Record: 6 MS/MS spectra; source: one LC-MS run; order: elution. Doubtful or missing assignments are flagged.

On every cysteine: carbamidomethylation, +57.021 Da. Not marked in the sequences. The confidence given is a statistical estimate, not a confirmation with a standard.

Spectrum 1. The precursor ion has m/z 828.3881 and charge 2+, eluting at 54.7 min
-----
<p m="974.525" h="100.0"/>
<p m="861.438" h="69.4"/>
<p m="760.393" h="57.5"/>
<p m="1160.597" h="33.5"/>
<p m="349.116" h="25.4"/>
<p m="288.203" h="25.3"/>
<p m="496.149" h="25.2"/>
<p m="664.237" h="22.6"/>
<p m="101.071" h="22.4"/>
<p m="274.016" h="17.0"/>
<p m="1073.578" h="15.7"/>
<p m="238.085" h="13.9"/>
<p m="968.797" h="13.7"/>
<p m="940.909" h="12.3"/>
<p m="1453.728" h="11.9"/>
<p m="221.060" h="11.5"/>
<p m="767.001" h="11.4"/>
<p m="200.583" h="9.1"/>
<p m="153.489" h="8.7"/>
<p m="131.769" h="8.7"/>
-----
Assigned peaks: 288.203 -> y(2) +IR; 760.393 -> y(7); 861.438 -> y(8) +T; 974.525 -> y(9) +L; 1073.578 -> y(10) +V; 221.060 -> b(2) +M(diox)G; 349.116 -> b(3) +Q; 496.149 -> b(4) +M(ox); 664.237 -> b(6)-H2O; 101.071 -> immonium Q
Rank 1: M(diox)GQM(ox)SVLTGTQGEIR
Estimated confidence: 90%
Alternative assignments: none close

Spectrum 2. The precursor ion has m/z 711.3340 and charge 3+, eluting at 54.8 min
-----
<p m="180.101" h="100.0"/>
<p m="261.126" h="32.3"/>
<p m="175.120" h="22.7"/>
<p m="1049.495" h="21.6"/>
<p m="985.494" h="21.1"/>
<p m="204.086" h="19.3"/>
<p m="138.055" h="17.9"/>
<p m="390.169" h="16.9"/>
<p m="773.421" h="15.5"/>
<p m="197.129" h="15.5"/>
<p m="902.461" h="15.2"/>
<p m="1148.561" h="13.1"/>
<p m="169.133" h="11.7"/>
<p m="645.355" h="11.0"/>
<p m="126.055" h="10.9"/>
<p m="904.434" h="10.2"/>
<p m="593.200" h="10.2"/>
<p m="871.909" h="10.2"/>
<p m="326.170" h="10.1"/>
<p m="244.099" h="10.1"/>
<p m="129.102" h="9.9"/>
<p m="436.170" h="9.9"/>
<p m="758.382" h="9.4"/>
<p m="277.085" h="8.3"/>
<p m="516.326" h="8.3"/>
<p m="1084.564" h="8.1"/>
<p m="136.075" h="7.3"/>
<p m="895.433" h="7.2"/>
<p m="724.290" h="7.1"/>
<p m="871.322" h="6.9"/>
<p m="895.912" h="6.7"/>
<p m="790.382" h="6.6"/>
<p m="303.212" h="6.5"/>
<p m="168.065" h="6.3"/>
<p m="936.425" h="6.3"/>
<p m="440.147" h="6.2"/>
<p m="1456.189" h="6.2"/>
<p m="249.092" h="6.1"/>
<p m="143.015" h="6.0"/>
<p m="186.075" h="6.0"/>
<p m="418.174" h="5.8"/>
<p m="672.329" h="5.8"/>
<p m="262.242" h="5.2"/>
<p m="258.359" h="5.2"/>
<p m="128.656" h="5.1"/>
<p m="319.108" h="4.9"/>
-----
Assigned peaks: 175.120 -> y(1) +R; 303.212 -> y(2) +K; 516.326 -> y(4) +NV; 645.355 -> y(5) +E; 773.421 -> y(6) +Q; 902.461 -> y(7) +E; 790.382 -> y(13)++; 871.909 -> y(14)++ +Y; 936.425 -> y(15)++ +E; 261.126 -> b(2) +LM(ox); 390.169 -> b(3) +E; 724.290 -> b(6) +YGN; 197.129 -> b(2)-CH4SO; 326.170 -> b(3)-CH4SO; 1049.495 -> b(9)-H2O; 440.147 -> internal M(ox)EY; 136.075 -> immonium Y
Rank 1: LM(ox)EYGNMLVM(diox)EQENVKR
Estimated confidence: 55%
Alternative assignments: LM(ox)EYGNM(diox)LVMEQENVKR (confidence 30%)
The peaks do not settle the modification site.

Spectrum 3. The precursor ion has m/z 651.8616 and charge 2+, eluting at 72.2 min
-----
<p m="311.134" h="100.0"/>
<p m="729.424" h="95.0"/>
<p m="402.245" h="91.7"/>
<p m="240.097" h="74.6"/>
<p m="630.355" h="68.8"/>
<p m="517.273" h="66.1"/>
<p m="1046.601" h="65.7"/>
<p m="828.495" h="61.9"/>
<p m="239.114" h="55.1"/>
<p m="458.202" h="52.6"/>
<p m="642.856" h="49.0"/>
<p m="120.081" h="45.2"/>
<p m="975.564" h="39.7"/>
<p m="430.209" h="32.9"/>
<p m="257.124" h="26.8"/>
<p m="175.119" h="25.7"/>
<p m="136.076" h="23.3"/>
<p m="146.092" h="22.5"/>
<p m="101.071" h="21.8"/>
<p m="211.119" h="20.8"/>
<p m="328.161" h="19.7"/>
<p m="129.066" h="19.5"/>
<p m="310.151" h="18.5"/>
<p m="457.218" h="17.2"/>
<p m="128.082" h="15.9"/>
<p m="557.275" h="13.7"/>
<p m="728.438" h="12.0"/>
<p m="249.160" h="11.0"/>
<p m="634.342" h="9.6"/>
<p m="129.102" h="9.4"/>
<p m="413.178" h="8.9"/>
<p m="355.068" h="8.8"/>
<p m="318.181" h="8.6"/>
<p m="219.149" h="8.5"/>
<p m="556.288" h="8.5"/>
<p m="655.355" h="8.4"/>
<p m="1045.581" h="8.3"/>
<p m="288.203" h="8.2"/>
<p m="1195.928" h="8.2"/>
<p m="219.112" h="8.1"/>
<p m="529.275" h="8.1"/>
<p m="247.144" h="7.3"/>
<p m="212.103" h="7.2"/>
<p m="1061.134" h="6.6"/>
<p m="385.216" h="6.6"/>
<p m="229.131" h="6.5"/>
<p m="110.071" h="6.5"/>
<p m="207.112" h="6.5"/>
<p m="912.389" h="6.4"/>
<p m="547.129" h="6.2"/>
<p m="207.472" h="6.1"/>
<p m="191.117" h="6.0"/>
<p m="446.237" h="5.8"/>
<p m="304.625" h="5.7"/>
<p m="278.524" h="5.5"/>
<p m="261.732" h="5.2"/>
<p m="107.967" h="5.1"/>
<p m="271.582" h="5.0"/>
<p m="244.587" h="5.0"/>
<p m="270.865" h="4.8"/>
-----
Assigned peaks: 175.119 -> y(1) +R; 288.203 -> y(2) +L; 402.245 -> y(3) +N; 517.273 -> y(4) +N(deam); 630.355 -> y(5) +I; 729.424 -> y(6) +V; 828.495 -> y(7) +V; 975.564 -> y(8) +F; 1046.601 -> y(9) +A; 257.124 -> b(2) +QQ; 328.161 -> b(3) +A; 385.216 -> y(3)-NH3; 239.114 -> b(2)-H2O; 240.097 -> b(2)-NH3; 310.151 -> b(3)-H2O; 311.134 -> b(3)-NH3; 457.218 -> b(4)-H2O; 458.202 -> b(4)-NH3; 556.288 -> b(5)-H2O; 557.275 -> b(5)-NH3; 655.355 -> b(6)-H2O; 101.071 -> a(1); 229.131 -> a(2); 642.856 -> parent-H2O++; 191.117 -> internal AF-CO; 219.112 -> internal AF; 219.149 -> internal FV-CO; 247.144 -> internal FV; 318.181 -> internal AFV; 446.237 -> internal QAFV; 120.081 -> immonium F
Rank 1: QQAFVVIN(deam)NLR
Estimated confidence: 98%
Alternative assignments: none close

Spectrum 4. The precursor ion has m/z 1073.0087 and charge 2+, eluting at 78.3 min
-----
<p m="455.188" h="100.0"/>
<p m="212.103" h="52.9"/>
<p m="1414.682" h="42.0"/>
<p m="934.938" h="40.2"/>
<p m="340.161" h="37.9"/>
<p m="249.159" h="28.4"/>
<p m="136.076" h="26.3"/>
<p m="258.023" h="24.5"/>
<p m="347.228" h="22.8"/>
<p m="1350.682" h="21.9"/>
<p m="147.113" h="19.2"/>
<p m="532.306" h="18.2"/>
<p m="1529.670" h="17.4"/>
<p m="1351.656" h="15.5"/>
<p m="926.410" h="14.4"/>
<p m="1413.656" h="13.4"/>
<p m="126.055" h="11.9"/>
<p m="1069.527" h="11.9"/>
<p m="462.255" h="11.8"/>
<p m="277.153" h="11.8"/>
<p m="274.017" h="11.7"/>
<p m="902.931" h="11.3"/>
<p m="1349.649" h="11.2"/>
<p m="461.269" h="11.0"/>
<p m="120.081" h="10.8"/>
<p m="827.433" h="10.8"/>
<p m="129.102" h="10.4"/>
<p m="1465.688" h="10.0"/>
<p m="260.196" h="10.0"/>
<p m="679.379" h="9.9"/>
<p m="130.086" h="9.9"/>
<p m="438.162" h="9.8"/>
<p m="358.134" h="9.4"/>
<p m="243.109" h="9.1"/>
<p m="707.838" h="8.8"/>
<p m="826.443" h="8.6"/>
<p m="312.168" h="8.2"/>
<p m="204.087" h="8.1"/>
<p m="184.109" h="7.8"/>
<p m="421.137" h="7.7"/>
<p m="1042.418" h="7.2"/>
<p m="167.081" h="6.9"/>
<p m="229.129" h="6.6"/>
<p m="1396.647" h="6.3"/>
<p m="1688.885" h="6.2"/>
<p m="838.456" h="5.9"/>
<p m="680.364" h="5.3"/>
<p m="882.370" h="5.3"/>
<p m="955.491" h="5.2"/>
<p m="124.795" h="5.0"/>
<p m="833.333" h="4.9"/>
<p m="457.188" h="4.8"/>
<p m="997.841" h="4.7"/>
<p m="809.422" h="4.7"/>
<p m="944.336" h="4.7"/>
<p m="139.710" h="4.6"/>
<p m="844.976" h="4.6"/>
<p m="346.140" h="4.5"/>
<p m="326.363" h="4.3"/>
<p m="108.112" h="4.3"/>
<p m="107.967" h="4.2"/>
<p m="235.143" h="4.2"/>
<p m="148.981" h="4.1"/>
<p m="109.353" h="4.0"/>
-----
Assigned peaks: 147.113 -> y(1) +K; 260.196 -> y(2) +L; 347.228 -> y(3) +S; 461.269 -> y(4) +N; 532.306 -> y(5) +A; 679.379 -> y(6) +F; 826.443 -> y(7) +F; 955.491 -> y(8) +Q(deam); 1069.527 -> y(9) +N; 1414.682 -> y(12) +PTM(ox); 707.838 -> y(12)++; 1529.670 -> y(13) +D; 934.938 -> y(16)++ +PNQ; 277.153 -> b(2) +LY; 129.102 -> y(1)-H2O; 130.086 -> y(1)-NH3; 809.422 -> y(7)-NH3; 1396.647 -> y(12)-H2O; 1465.688 -> y(13)-CH4SO; 902.931 -> y(16)-CH4SO++; 926.410 -> y(16)-NH3++; 249.159 -> a(2); 340.161 -> internal PNQ; 346.140 -> internal PTM(ox); 358.134 -> internal NQD; 455.188 -> internal PNQD; 120.081 -> immonium F; 136.076 -> immonium Y
Rank 1: LYPNQDPTM(ox)NQ(deam)FFANSLK
Estimated confidence: 70%
Alternative assignments: LYPNQDPTM(ox)N(deam)QFFANSLK (confidence 20%)
The peaks do not settle the modification site.

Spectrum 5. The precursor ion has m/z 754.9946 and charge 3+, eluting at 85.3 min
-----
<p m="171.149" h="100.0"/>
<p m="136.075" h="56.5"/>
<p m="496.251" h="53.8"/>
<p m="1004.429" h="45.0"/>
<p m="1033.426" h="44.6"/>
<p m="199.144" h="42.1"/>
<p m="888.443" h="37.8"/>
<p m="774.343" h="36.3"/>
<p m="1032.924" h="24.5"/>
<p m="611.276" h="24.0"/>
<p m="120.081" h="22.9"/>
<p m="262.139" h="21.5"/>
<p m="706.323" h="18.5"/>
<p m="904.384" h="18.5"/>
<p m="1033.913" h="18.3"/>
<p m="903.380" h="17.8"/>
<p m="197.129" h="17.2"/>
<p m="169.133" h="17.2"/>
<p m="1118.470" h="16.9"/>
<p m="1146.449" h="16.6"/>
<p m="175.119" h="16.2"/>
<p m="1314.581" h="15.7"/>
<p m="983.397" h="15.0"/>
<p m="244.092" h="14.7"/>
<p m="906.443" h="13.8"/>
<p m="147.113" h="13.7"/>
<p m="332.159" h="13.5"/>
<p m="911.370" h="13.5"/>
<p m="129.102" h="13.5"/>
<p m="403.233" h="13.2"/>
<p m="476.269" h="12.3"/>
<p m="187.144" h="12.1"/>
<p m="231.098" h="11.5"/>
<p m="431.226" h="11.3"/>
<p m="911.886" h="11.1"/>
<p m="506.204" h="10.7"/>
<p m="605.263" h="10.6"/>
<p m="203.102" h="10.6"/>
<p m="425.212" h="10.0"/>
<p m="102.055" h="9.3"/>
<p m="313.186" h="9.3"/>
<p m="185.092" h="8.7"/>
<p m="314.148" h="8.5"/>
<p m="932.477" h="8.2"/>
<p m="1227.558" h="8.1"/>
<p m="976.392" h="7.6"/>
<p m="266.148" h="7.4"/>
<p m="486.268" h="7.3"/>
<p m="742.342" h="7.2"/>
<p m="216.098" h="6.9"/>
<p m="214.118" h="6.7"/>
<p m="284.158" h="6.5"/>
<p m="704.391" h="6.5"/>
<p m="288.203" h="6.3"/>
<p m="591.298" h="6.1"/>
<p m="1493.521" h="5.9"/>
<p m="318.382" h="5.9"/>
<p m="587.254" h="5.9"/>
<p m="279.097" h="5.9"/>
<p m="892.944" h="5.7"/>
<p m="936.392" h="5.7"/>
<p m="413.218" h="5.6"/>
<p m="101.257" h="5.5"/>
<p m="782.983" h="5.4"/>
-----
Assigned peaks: 175.119 -> y(1) +R; 425.212 -> y(3) +SY; 496.251 -> y(4) +A; 611.276 -> y(5) +D; 774.343 -> y(6) +Y; 903.380 -> y(7) +E; 1004.429 -> y(8) +T; 911.370 -> y(15)++; 1032.924 -> y(17)++ +NE; 199.144 -> b(2) +VV; 313.186 -> b(3) +N; 983.397 -> b(9); 171.149 -> a(2); 203.102 -> internal TE-CO; 214.118 -> internal VN; 216.098 -> internal NE-CO; 231.098 -> internal TE; 244.092 -> internal NE; 279.097 -> internal YD; 102.055 -> immonium E; 120.081 -> immonium F; 136.075 -> immonium Y; 904.384 -> y(7) isotope; 1033.426 -> y(17)++ isotope
Rank 1: VVNEGEFGEYITEYDASYR with a sodium ion in place of a proton (+21.982 Da) (unlocalised)
Estimated confidence: 90%
Alternative assignments: none close

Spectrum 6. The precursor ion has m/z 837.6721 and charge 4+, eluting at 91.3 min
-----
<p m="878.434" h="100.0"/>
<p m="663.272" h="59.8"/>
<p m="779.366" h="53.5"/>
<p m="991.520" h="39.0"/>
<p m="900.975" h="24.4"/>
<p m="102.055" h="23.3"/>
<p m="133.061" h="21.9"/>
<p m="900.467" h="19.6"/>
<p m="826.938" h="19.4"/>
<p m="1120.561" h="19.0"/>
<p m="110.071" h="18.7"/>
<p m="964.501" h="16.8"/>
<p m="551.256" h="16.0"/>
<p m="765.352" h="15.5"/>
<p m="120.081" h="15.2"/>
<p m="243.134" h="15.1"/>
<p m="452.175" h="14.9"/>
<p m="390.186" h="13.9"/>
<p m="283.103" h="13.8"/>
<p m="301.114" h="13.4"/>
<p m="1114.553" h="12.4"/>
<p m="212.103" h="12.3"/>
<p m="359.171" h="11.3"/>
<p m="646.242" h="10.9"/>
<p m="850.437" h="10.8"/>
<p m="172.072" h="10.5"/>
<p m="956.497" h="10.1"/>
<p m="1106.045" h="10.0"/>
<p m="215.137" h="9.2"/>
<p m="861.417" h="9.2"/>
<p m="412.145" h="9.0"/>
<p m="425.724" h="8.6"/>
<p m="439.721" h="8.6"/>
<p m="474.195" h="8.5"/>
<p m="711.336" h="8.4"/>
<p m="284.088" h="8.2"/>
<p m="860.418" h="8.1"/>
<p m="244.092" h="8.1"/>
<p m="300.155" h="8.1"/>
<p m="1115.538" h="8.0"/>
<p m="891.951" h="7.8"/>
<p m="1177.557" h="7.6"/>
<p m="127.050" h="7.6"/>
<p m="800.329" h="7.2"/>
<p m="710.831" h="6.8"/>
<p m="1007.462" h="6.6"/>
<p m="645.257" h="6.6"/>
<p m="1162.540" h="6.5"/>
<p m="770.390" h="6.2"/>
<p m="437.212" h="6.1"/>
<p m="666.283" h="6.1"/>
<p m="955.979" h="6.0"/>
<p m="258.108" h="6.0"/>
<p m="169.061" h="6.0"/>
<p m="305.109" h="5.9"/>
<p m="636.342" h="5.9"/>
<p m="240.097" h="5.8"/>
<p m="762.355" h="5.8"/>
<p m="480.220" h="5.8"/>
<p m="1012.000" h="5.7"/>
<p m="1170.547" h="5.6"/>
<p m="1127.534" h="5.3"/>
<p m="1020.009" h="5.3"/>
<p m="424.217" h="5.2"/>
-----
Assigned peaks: 765.352 -> y(7); 878.434 -> y(8) +I; 439.721 -> y(8)++; 991.520 -> y(9) +L; 955.979 -> y(18)++; 860.418 -> y(8)-H2O; 861.417 -> y(8)-NH3; 710.831 -> b(12)-NH3++; 1170.547 -> b(21)-NH3++; 102.055 -> immonium E; 120.081 -> immonium F; 711.336 -> b(12)-NH3++ isotope
Rank 1: NSNDVNYRDVFIASFAEFPGLLISAAM(ox)VDR
Estimated confidence: 45%
Alternative assignments: FWTSSGLVLEGAPGLLNEKNFESEAGIHSEK selected as M+1 (confidence 10%); something else (confidence 45%)

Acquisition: The study covers Physcomitrium patens and Arabidopsis thaliana. Proteins were subjected to digestion with trypsin. Acquisition instrument: Q Exactive.